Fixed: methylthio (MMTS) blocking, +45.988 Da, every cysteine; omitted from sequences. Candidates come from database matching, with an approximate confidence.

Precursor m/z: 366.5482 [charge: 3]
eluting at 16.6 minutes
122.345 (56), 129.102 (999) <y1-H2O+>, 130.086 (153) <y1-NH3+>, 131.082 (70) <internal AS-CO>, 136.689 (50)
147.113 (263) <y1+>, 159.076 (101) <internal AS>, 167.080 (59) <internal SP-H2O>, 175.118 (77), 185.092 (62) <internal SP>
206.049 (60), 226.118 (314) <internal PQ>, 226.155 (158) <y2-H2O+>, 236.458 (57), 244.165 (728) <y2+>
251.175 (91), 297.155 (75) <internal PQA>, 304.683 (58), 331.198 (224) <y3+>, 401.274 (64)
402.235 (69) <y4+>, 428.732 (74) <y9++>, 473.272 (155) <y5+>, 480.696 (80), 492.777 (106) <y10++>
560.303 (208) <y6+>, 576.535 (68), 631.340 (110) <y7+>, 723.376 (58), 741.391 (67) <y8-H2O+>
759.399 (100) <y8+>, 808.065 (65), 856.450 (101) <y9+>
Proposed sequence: LKPQASAASPK [99%]
Modifications: none; Monoisotopic mass: 1096.6241 Da; Residues whose order the peaks leave open: none

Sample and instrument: Organism(s): Marchantia polymorpha. Peptides were produced with trypsin as the protease. The instrument was Orbitrap Exploris 480, and the fragmentation method was HCD.